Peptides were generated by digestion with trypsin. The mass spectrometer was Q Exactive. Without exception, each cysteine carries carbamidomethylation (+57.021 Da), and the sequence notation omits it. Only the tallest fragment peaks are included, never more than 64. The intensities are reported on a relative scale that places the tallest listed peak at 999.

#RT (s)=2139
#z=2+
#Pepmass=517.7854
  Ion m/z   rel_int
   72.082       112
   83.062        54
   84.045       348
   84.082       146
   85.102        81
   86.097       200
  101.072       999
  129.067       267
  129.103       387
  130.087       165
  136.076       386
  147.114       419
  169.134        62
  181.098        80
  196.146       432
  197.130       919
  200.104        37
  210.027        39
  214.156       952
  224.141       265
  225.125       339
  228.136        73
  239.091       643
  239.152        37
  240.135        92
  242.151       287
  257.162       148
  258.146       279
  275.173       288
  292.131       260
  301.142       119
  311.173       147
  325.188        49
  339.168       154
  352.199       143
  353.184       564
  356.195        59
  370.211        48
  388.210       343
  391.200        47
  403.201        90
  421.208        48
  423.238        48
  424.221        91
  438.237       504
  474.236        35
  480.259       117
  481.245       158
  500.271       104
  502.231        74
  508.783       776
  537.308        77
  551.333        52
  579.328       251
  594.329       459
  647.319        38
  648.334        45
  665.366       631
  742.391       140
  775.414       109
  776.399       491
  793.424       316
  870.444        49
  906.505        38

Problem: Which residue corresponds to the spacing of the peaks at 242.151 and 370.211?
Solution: Taking the difference yields 128.060, in agreement with glutamine (Q), residue mass 128.059.

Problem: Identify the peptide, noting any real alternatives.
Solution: QIQAGVYQK 99%

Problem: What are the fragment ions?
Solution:
ion	m/z
imm V	72.082
imm Q-NH3	84.045
imm K-NH3	84.082
imm L/I	86.097
a1	101.072
int AG	129.067
y1-H2O	129.103
y1-NH3	130.087
imm Y	136.076
y1	147.114
int QA	200.104
a2	214.156
b2-H2O	224.141
b2-NH3	225.125
int AGV	228.136
b2	242.151
y2-H2O	257.162
y2-NH3	258.146
y2	275.173
int YQ	292.131
b3-H2O	352.199
b3-NH3	353.184
int QAGV	356.195
b3	370.211
int VYQ	391.200
y3-NH3	421.208
b4-H2O	423.238
b4-NH3	424.221
y3	438.237
b5-H2O	480.259
b5-NH3	481.245
precursor-H2O^2	508.783
y4	537.308
b6-H2O	579.328
y5	594.329
y6-NH3	648.334
y6	665.366
b7-H2O	742.391
y7-NH3	776.399
y7	793.424
b8-H2O	870.444
y8	906.505

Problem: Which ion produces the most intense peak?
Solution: Ion: a1. m/z: 101.072. Corresponds to the first residue (Q), charge 1+, minus CO.

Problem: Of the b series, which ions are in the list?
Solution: b2 and b3.

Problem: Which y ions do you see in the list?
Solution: y1, y2, y3, y4, y5, y6, y7 and y8.

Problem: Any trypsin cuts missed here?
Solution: Zero.